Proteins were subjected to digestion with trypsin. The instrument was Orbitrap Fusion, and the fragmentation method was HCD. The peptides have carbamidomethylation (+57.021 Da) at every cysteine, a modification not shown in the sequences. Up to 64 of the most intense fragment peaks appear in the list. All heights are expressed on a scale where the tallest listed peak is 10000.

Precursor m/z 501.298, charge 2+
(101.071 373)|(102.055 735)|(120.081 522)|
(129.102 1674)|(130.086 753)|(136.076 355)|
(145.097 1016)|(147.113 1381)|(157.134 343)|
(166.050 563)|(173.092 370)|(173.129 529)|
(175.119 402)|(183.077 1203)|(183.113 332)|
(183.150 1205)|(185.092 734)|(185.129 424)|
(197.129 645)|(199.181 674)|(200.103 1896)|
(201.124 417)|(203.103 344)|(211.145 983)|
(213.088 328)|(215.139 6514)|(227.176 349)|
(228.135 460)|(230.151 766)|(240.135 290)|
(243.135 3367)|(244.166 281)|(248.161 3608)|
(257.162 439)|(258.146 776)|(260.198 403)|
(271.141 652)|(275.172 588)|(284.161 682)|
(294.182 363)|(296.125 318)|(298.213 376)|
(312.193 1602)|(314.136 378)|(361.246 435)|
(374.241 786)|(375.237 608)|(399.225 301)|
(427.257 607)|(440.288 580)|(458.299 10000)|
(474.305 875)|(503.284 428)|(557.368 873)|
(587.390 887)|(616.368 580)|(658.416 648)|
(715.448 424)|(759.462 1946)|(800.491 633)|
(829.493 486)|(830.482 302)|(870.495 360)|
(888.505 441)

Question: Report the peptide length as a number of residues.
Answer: 9 amino acid residues.

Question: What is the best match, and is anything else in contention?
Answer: LETTVPITK
Estimated confidence: 0.99
Other possibilities: -

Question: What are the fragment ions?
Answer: E immonium 102.055, y1-H2O+ 129.102, y1-NH3+ 130.086, y1+ 147.113, int. TV-CO 173.129, int. TV-H2O 183.113, int. PI-CO 183.150, int. TT-H2O 185.092, int. VP 197.129, int. TV 201.124, int. TT 203.103, int. PI 211.145, a2+ 215.139, y2-H2O+ 230.151, b2+ 243.135, y2+ 248.161, int. PIT-H2O 294.182, int. PIT 312.193, y3+ 361.246, int. TTVP 399.225, y4-H2O+ 440.288, y4+ 458.299, y5+ 557.368, y6+ 658.416, y7+ 759.462, y8-H2O+ 870.495, y8+ 888.505